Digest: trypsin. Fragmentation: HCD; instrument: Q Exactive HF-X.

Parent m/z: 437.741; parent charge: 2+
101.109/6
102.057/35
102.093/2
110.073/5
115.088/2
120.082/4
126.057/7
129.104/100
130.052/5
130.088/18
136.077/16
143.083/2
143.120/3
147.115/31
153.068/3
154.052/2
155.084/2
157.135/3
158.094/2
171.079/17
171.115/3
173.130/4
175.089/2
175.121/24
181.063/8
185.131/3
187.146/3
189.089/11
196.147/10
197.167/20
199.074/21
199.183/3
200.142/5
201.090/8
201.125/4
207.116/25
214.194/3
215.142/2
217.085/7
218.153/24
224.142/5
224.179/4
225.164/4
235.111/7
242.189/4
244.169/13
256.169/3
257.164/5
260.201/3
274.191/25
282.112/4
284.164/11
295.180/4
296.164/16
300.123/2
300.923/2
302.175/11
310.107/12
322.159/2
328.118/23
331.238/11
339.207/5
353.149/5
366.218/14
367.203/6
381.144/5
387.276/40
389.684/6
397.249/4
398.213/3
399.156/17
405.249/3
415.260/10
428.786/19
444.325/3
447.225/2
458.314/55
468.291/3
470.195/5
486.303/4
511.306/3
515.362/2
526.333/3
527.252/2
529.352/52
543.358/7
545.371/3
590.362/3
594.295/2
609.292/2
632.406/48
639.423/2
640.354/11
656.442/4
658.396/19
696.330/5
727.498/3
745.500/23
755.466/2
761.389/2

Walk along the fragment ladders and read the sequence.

With a charge of 2+, the precursor at m/z 437.741 amounts to 873.467 Da as a neutral molecule.

y ions: C-terminus first, starting mass water plus a proton (19.018):
y1 175.121: +156.103 = R
y2 274.191: +99.070 = V
y3 387.276: +113.085 = L/I
y4 458.314: +71.038 = A
y5 529.352: +71.038 = A
y6 658.396: +129.044 = E
Between the last y ion and the whole peptide (MH+): 216.08 = a gap that may be C + L/I, or D + T, or E + S (this step gives no order)

Reading, N- to C-terminus: [216.08 Da]EAALVR (unresolved stretches are given as masses). L = Leu or Ile.

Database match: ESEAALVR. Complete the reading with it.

216.08 = ES (calculated 216.075)
Calculated mass 873.456 Da; observed 873.467 Da.

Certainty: 0.99
Ion assignments: 175.12 = y1, 274.19 = y2, 387.28 = y3, 458.31 = y4, 529.35 = y5, 658.40 = y6, 217.09 = b2, 158.09 = y1-NH3, 257.16 = y2-NH3, 199.07 = b2-H2O, 328.12 = b3-H2O, 399.16 = b4-H2O, 470.20 = b5-H2O, 102.06 = a1, 189.09 = a2, 256.17 = int(AAL)